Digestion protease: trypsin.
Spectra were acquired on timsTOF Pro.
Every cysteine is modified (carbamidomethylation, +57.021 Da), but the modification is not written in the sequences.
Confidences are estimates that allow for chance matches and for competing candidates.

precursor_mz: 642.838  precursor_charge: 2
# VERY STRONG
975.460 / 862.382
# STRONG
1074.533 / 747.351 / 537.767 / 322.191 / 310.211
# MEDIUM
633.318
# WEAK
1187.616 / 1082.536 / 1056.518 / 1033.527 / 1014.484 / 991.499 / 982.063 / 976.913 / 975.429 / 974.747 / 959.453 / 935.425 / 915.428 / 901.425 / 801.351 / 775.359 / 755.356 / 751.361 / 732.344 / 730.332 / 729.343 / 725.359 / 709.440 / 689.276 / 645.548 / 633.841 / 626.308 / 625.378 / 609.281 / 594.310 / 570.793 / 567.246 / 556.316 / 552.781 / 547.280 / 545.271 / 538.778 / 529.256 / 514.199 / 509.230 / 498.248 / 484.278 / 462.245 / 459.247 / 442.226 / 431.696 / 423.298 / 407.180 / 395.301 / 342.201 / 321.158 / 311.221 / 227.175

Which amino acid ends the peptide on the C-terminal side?
Arginine, written R.

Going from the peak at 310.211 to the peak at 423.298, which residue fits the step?
Observed 113.087, residue mass 113.084, matched to leucine or isoleucine (L/I).

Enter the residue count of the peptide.
Number of residues: 11.

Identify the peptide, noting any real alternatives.
  PIVIDNSSHFR (firm)

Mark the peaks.
y2 (322.191); y3 (459.247); y5 (633.318); y6 (747.351); y7 (862.382); y7++ (431.696); y8 (975.460); y9 (1074.533); y9++ (537.767); y10 (1187.616); y10++ (594.310); b3 (310.211); b4 (423.298); y3-NH3 (442.226); y4-NH3 (529.256); y6-H2O (729.343); y6-NH3 (730.332); y9-H2O (1056.518); a4 (395.301); precursor-H2O++ (633.841)

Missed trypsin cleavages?
No missed sites.

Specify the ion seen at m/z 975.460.
The ion at m/z 975.460 is y8, corresponding to the last 8 residues (IDNSSHFR), charge 1+.

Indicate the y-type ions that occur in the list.
y2, y3, y5, y6, y7, y8, y9 and y10.

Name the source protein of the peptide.
Aspartate-semialdehyde dehydrogenase (B7Z12_08955, A0A258D7R4), residues 89 to 99; it is shared, with other genes numbering 1.